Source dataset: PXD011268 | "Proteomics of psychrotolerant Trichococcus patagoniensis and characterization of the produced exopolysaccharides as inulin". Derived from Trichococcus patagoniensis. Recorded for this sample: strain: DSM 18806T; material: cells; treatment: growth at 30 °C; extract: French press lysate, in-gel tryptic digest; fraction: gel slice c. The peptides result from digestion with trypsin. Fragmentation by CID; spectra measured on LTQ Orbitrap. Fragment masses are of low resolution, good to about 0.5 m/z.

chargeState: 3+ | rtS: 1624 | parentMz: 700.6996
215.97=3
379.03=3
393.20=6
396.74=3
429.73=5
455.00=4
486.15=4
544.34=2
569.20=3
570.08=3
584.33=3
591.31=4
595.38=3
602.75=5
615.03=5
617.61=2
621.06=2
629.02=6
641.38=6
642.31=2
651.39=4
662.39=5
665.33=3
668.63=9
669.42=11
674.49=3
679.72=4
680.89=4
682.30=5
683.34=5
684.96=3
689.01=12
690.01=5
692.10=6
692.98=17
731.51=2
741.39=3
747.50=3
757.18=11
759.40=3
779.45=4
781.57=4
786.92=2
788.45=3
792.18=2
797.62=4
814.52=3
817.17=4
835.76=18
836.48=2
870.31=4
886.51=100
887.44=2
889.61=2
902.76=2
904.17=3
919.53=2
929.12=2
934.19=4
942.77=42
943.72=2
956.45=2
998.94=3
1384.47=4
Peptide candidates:
#1 NTITSAQPTNYQKFPYVK (confident, 99%)
Chemical formula: C96H146N24O29
Theoretical neutral mass: 2099.0688 Da
Mass error: +3.9 ppm
Share of listed intensity explained: 48%
Cleavages seen: 6 of 17
Order not fixed by the main ion series: N1-T2, S5-A6, P8-Q12, K13-K18
Ions assigned: y6+ (781.57); y11++ (692.98); y12++ (757.18); y14++ (835.76); y15++ (886.51); y16++ (942.77); b2+ (215.97)